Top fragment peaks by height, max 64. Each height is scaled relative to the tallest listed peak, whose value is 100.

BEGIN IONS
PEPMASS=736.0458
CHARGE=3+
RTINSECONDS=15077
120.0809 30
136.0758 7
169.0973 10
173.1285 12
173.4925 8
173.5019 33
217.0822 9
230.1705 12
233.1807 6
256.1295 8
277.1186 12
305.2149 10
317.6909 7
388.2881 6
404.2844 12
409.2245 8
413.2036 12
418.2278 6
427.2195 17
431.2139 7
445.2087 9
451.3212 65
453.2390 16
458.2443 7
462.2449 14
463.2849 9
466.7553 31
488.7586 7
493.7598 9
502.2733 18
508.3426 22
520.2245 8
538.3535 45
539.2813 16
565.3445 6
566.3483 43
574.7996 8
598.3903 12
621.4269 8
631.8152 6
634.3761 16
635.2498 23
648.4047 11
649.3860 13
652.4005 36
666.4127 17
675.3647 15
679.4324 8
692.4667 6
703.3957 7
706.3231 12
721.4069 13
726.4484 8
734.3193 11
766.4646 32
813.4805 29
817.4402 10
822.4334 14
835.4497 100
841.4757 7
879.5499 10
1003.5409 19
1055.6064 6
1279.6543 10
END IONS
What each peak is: 451.3212 y1, 566.3483 y2, 679.4324 y3, 766.4646 y4, 879.5499 y5, 217.0822 b2, 431.2139 b4, 413.2036 b4-18, 520.2245 internal PAGFM(ox), 635.2498 internal PAGFM(ox)D, 120.0809 imm. F, 136.0758 imm. Y, 305.2149 tag ion
Top candidate: TDITYPAGFM(ox)DVISIDK(tmtpro) (prob. 85%); alternatively TDITYP(ox)AGFMDVISIDK(tmtpro) (prob. 5%)
Modified residues: oxidation on M10 and a TMTpro tag on K17; Molecular formula: C93[13C]7H157N19[15N]2O32S; Calculated mass: 2205.1200 Da; Error: -2.0 ppm; Explained intensity: 26%; Protein match: Small ribosomal subunit protein eS4 (Rps4x, P62702); Protein positions: 78-94; Measured neutral mass: 2205.116 Da

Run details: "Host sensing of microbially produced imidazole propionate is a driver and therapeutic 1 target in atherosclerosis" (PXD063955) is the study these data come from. Derived from Mus musculus. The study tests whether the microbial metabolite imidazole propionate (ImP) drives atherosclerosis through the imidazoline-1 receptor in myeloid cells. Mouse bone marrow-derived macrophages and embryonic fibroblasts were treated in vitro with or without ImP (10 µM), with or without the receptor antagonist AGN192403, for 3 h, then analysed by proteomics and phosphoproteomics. Enzyme used for proteolysis: trypsin. Instrument: Orbitrap Fusion (fragmentation by HCD).